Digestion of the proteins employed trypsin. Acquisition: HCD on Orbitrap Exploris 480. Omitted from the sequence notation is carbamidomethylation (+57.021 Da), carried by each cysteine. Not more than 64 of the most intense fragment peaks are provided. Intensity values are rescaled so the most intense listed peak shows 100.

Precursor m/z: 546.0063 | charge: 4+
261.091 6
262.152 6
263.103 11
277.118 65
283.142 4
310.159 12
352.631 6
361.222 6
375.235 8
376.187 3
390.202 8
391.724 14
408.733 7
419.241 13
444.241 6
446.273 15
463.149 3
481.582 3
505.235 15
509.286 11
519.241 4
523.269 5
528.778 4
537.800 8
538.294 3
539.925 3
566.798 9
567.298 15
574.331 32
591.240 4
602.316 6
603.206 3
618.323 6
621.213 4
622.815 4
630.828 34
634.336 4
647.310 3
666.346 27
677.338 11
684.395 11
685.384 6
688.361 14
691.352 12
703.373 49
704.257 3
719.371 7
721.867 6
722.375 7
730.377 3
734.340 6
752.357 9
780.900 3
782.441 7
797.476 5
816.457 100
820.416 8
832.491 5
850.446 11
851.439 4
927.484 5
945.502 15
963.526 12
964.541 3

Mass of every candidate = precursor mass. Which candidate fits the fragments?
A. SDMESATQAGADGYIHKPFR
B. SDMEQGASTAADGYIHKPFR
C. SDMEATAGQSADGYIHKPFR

A
Counting the matched b and y ions gives 12 for A, 8 for B and 7 for C.

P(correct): 0.99
Interpreted peaks: 419.241 = y3, 463.149 = b4, 509.286 = y8 2+, 566.798 = y9 2+, 602.316 = y10 2+, 603.206 = b6-H2O, 621.213 = b6, 630.828 = y11 2+, 666.346 = y12 2+, 684.395 = y5, 704.257 = b7-H2O, 721.867 = y13-NH3 2+, 722.375 = y13-NH3 2+ isotope, 730.377 = y13 2+, 780.900 = y14 2+, 797.476 = y6
Probable co-eluting peptide: FELEQATVR [z=2] - 277.118 = b2, 375.235 = y3, 390.202 = b3, 446.273 = y4, 519.241 = b4, 574.331 = y5, 703.373 = y6, 816.457 = y7, 945.502 = y8